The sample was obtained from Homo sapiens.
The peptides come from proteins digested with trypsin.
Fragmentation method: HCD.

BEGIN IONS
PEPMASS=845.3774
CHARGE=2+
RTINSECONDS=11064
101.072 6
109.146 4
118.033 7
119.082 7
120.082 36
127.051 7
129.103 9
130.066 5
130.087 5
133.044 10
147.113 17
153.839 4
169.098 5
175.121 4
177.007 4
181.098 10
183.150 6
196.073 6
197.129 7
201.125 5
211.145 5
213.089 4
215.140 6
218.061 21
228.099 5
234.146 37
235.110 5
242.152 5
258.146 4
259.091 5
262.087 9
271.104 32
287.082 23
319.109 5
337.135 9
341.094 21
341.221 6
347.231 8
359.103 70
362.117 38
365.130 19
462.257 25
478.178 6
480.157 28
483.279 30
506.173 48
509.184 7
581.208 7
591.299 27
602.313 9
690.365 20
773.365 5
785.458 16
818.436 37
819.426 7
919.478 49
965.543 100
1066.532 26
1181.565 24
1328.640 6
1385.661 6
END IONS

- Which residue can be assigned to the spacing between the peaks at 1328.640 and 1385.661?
  Between the peaks lies a gap of 57.021, matching glycine (G), for which the residue mass is 57.021.

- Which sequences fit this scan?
  (+43.01)-TC(+57.02)GFDFTGAVEDISK (0.90)

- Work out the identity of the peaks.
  {"imm F": 120.082, "y1-H2O": 129.103, "y1-NH3": 130.087, "imm C(cam)": 133.044, "y1": 147.113, "y2": 234.146, "b2-H2O": 287.082, "y3": 347.231, "b3": 362.117, "internal C(+57.02)GF": 365.130, "y4": 462.257, "internal C(+57.02)GFD": 480.157, "b4": 509.184, "y5": 591.299, "y6": 690.365, "y8": 818.436, "y9": 919.478, "y10": 1066.532, "y11": 1181.565, "y12": 1328.640, "y13": 1385.661}

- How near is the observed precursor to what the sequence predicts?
  Expected m/z 845.3749; deviation +3.0 ppm.

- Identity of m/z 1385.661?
  The peak at m/z 1385.661 belongs to y13, i.e. the last 13 residues (GFDFTGAVEDISK), charge 1+.